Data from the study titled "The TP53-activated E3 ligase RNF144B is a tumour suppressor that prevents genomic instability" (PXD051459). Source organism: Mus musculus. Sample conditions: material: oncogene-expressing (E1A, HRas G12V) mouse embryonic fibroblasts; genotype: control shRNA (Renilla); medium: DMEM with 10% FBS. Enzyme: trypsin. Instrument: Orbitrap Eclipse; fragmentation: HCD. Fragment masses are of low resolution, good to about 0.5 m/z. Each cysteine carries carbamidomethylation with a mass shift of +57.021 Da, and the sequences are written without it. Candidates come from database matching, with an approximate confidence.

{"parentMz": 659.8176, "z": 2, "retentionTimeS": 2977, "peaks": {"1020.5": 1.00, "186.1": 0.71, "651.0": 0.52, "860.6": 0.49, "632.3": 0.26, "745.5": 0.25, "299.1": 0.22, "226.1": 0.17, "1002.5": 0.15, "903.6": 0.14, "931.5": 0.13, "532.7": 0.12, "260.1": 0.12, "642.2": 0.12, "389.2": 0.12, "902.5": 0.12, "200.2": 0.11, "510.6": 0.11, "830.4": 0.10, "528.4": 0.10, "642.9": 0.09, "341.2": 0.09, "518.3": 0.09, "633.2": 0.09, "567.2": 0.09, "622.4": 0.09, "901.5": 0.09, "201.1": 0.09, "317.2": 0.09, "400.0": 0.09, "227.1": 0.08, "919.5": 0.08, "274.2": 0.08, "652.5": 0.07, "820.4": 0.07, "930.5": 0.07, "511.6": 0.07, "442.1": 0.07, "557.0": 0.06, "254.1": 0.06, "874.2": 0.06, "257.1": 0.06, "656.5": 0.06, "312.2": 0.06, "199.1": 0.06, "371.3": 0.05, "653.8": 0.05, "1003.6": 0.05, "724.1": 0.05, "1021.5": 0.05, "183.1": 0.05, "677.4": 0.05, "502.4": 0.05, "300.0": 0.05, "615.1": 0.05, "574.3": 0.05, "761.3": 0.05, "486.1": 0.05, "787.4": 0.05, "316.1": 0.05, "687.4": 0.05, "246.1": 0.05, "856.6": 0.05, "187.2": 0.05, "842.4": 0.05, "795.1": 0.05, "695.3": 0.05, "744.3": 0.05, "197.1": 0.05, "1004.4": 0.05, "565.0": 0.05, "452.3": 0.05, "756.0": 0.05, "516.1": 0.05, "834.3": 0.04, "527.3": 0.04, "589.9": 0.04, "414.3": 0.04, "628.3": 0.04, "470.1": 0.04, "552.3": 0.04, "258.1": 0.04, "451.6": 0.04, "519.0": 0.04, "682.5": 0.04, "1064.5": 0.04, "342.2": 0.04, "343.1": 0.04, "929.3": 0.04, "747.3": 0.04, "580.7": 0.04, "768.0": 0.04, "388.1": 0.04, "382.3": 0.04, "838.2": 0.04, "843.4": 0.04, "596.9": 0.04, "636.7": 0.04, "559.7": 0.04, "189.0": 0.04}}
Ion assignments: 186.1 [b2] | 260.1 [y2] | 299.1 [b3] | 371.3 [y3-H2O] | 389.2 [y3] | 518.3 [y4] | 567.2 [y9²⁺] | 574.3 [b5] | 622.4 [y10-H2O²⁺] | 632.3 [y5] | 633.2 [y5 iso1] | 651.0 [parent-H2O²⁺] | 687.4 [b6] | 745.5 [y6] | 860.6 [y7] | 930.5 [b8] | 1002.5 [y8-H2O] | 1003.6 [y8-H2O iso1] | 1020.5 [y8] | 1021.5 [y8 iso1]
Candidate peptides:
* GQLCDLNEELK (almost certain)
Modified residues: only the fixed ones
Molecular formula: C54H91N15O21S
Theoretical neutral mass: 1317.6235 Da
Error: -2.1 ppm
Matched intensity: 48%
Bonds covered: 8 of 10
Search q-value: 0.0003
Observed mass: 1317.621 Da